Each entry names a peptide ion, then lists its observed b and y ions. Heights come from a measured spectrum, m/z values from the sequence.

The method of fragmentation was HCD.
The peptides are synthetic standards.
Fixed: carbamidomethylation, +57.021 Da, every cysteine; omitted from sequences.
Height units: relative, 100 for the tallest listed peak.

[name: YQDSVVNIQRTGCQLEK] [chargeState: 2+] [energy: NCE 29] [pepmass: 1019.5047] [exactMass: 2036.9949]
MZ	Relative intensity	Ion
147.1128	16	y(1)
276.1554	26	y(2)
292.1292	53	b(2)
389.2395	28	y(3)
407.1561	35	b(3)
494.1881	25	b(4)
517.2980	10	y(4)
593.2566	27	b(5)
673.8459	11	y(11)^2
677.3287	9	y(5)
692.3250	15	b(6)
723.3801	14	y(12)^2
734.3502	18	y(6)
761.3594	7	b(13)^2
772.9143	12	y(13)^2
806.3679	7	b(7)
816.4303	100	y(14)^2
825.3887	9	b(14)^2
835.3978	23	y(7)
873.9438	46	y(15)^2
881.9307	14	b(15)^2
919.4520	12	b(8)
937.9731	22	y(16)^2
946.4520	20	b(16)^2
991.4990	30	y(8)
1119.5575	46	y(9)
1203.6117	29	b(10)
1232.6416	25	y(10)
1304.6593	12	b(11)
1346.6846	76	y(11)
1361.6808	11	b(12)
1445.7529	75	y(12)
1521.7114	10	b(13)
1544.8213	11	y(13)
1631.8534	9	y(14)
1649.7700	12	b(14)
1746.8802	25	y(15)
1762.8541	17	b(15)
1891.8967	12	b(16)

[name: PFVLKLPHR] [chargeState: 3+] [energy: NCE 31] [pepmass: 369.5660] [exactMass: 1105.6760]
MZ	Relative intensity	Ion
156.5926	1	y(2)^2
175.1190	47	y(1)
205.1190	17	y(3)^2
245.1284	35	b(2)
261.6610	1	y(4)^2
312.1779	17	y(2)
325.7085	3	y(5)^2
344.1969	32	b(3)
349.7336	2	b(6)^2
382.2505	4	y(6)^2
409.2306	100	y(3)
457.2809	4	b(4)
522.3147	29	y(4)
585.3759	1	b(5)
650.4097	22	y(5)
763.4937	19	y(6)
862.5621	2	y(7)

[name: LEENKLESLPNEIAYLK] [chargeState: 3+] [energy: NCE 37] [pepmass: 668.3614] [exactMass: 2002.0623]
MZ	Relative intensity	Ion
147.1128	100	y(1)
243.1339	80	b(2)
260.1969	79	y(2)
372.1765	21	b(3)
423.2602	45	y(3)
474.2635	56	y(8)^2
494.2973	69	y(4)
607.3813	33	y(5)
614.3144	21	b(5)
727.3985	17	b(6)
736.4240	31	y(6)
850.4669	65	y(7)
943.4731	40	b(8)
947.5197	90	y(8)

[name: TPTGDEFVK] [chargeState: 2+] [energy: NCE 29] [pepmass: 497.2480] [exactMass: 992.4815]
MZ	Relative intensity	Ion
147.1128	25	y(1)
199.1077	32	b(2)
246.1812	12	y(2)
300.1554	2	b(3)
393.2496	7	y(3)
398.1978	6	y(7)^2
446.7242	100	y(8)^2
522.2922	11	y(4)
601.2464	2	b(6)
637.3192	6	y(5)
694.3406	40	y(6)
748.3148	5	b(7)
795.3883	62	y(7)
847.3832	2	b(8)
892.4411	9	y(8)

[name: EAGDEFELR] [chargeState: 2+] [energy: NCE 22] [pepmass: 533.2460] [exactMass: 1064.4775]
MZ	Relative intensity	Ion
175.1190	31	y(1)
201.0870	17	b(2)
258.1085	1	b(3)
282.6606	1	y(4)^2
288.2030	47	y(2)
347.1819	3	y(5)^2
373.1354	4	b(4)
404.6954	5	y(6)^2
417.2456	71	y(3)
433.2061	14	y(7)^2
468.7247	8	y(8)^2
502.1780	3	b(5)
564.3140	100	y(4)
649.2464	1	b(6)
693.3566	47	y(5)
778.2890	1	b(7)
808.3835	8	y(6)
865.4050	49	y(7)
891.3730	1	b(8)
936.4421	3	y(8)

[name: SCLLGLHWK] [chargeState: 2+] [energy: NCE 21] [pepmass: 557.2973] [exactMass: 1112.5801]
MZ	Relative intensity	Ion
147.1128	15	y(1)
248.0699	85	b(2)
333.1921	47	y(2)
361.1540	78	b(3)
433.7660	4	y(7)^2
470.2510	24	y(3)
474.2381	28	b(4)
513.7813	17	y(8)^2
531.2595	4	b(5)
583.3351	14	y(4)
640.3566	100	y(5)
644.3436	6	b(6)
753.4406	98	y(6)
781.4025	39	b(7)
866.5247	96	y(7)
967.4818	15	b(8)

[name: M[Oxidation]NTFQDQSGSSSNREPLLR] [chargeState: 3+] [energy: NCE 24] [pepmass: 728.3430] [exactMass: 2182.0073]
MZ	Relative intensity	Ion
175.1190	4	y(1)
262.0856	48	b(2)
363.1333	23	b(3)
498.3398	3	y(4)
510.2017	5	b(4)
536.2989	4	y(9)^2
579.8149	5	y(10)^2
608.3256	15	y(11)^2
638.2603	5	b(5)
651.8417	29	y(12)^2
715.8710	35	y(13)^2
773.3844	73	y(14)^2
837.4137	60	y(15)^2
910.9479	100	y(16)^2
961.4717	62	y(17)^2
1018.4932	12	y(18)^2